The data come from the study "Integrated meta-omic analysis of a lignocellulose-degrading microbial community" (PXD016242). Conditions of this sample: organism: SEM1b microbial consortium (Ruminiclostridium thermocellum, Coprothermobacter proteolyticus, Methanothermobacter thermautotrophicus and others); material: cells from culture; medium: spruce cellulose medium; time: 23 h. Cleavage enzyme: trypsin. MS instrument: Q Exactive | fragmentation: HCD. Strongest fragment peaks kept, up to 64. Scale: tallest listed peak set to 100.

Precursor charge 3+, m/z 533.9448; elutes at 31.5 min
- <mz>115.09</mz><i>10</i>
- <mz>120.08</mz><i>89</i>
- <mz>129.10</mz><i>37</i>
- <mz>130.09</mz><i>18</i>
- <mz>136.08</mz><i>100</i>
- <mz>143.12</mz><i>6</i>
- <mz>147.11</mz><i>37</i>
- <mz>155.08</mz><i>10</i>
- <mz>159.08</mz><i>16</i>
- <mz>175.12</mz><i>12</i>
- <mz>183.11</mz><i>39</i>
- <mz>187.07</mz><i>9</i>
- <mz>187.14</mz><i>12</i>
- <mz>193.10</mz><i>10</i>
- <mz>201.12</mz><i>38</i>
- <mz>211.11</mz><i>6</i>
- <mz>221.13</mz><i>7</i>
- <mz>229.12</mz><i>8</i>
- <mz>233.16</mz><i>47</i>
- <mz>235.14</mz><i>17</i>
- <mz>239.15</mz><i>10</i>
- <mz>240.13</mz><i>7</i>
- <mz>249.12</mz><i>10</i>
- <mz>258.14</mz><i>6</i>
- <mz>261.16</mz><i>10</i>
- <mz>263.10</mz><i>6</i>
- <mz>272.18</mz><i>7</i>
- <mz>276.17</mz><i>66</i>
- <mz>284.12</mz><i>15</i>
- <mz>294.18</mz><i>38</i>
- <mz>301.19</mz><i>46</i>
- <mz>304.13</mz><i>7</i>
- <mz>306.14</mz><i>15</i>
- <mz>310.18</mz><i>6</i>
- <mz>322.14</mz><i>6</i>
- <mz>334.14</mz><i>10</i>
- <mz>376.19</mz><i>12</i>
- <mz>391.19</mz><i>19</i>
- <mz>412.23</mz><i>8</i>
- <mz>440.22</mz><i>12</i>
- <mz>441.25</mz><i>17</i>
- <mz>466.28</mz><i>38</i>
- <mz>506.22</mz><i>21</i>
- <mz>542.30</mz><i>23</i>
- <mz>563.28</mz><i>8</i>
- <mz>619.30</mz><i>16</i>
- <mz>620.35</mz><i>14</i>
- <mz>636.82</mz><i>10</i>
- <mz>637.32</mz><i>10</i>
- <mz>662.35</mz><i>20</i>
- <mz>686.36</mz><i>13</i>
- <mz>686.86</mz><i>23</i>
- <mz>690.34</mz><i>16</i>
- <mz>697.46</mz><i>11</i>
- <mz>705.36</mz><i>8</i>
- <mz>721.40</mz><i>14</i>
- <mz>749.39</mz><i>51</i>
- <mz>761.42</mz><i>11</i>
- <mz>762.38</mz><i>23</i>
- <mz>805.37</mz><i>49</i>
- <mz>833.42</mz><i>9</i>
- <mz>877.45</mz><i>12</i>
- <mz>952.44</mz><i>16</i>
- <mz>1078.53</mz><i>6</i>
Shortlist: {"EVVRPGQ[Deamidated]AGYTFFK": "confident"}
Mods: deamidation on Q7; Formula: C75H110N18O21; Cleavages seen: 9 of 13; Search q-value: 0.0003; Organism: Acetivibrio thermocellus; Neutral mass: 1598.813 Da; Residues whose order the peaks leave open: E1-V2, R4-Q7
Peak annotations: 136.08 [imm. Y] | 120.08 [imm. F] | 749.39 [b7-H2O] | 294.18 [y2] | 201.12 [a2] | 466.28 [b4-H2O] | 129.10 [y1-H2O] | 147.11 [y1] | 762.38 [y6] | 542.30 [y4] | 130.09 [y1-NH3] | 441.25 [y3] | 159.08 [int(GQ[Deamidated]-CO)] | 284.12 [int(PGQ[Deamidated])] | 620.35 [b6-H2O] | 686.36 [y12++] | 877.45 [b9-H2O] | 440.22 [int(RPGQ[Deamidated])] | 155.08 [int(PG)] | 249.12 [int(TF)] | 637.32 [y11++ isotope] | 636.82 [y11++] | 187.07 [int(GQ[Deamidated])] | 833.42 [y7] | 229.12 [b2] | 705.36 [y5] | 304.13 [int(GYT-H2O)] | 221.13 [y3++] | 310.18 [b3-H2O] | 322.14 [int(GYT)] | 211.11 [b2-H2O]